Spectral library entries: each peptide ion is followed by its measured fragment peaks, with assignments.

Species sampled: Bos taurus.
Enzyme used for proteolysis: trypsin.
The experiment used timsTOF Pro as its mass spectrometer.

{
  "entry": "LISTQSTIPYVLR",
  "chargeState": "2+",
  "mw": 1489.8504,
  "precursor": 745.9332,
  "peaks": [[227.179, 29, "b2"], [288.204, 35, "y2"], [314.215, 47], [317.147, 67, "int. STQ"], [387.273, 33, "y3"], [397.247, 98, "b4-H2O"], [415.258, 56, "b4"], [487.227, 62], [497.307, 32], [505.218, 36], [508.253, 37], [515.316, 50, "a5"], [525.307, 32, "b5-H2O"], [538.808, 132, "y9^2+"], [543.317, 102, "b5"], [550.337, 38, "y4"], [580.821, 27, "y10-NH3^2+"], [582.294, 33], [587.287, 28], [589.835, 34], [590.831, 30], [594.326, 32], [600.301, 49], [607.320, 107], [608.832, 36], [614.838, 72], [618.309, 65], [623.846, 67, "y11-H2O^2+"], [624.341, 120, "y11-NH3^2+"], [626.307, 56], [630.344, 27, "b6"], [630.362, 41, "y5-NH3"], [632.850, 192, "y11^2+"], [647.387, 999, "y5"], [680.882, 33, "y12-NH3^2+"], [689.396, 42, "y12^2+"], [690.342, 33], [690.844, 37], [694.023, 30], [695.374, 36], [695.884, 27], [713.379, 50, "b7-H2O"], [716.363, 33], [727.919, 190], [728.432, 165], [731.394, 80, "b7"], [735.385, 36], [736.930, 147, "parent-H2O^2+"], [738.874, 44], [747.721, 31], [747.899, 59], [760.473, 260, "y6"], [781.438, 34], [808.457, 58], [826.466, 56, "b8-H2O"], [844.483, 111, "b8"], [845.470, 33], [848.480, 31], [861.515, 220, "y7"], [948.551, 401, "y8"], [1076.605, 142, "y9"], [1177.663, 61, "y10"], [1264.695, 92, "y11"], [1265.692, 135, "y11 isotope"]]
}
Probability: 0.99

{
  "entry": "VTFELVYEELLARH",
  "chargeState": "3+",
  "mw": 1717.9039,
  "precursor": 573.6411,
  "peaks": [[249.124, 78, "int. TF"], [342.199, 91], [383.215, 108, "y3"], [390.203, 120, "int. FEL"], [390.957, 110], [391.207, 135], [391.260, 175], [425.246, 74], [430.583, 76], [434.235, 164, "y7^2+"], [445.242, 95], [450.122, 126], [477.278, 76], [491.248, 107], [491.369, 122], [496.307, 316, "y4"], [497.295, 65], [500.927, 65], [501.263, 86], [505.279, 91], [507.280, 88], [507.750, 76], [516.274, 148], [517.713, 82], [535.291, 70], [543.009, 74], [552.905, 78], [561.633, 89], [565.306, 127, "y9^2+"], [567.526, 137], [568.290, 116], [568.306, 86], [570.224, 88], [591.322, 114], [599.361, 133], [610.380, 167], [621.848, 481, "y10^2+"], [624.341, 68], [677.359, 65, "y11-H2O^2+"], [685.339, 61], [686.344, 80], [686.370, 533, "y11^2+"], [686.857, 72], [690.398, 78], [722.418, 76], [736.872, 67], [738.443, 93], [739.419, 63], [748.346, 80], [759.895, 999, "y12^2+"], [760.374, 181], [777.460, 93], [782.066, 82], [787.341, 74], [789.350, 148], [801.430, 74, "y13-H2O^2+"], [810.423, 550, "y13^2+"], [810.908, 183], [867.473, 409, "y7"], [870.478, 67], [875.458, 70], [893.472, 101], [1030.540, 112, "y8"], [1031.530, 186]]
}
Probability: 0.99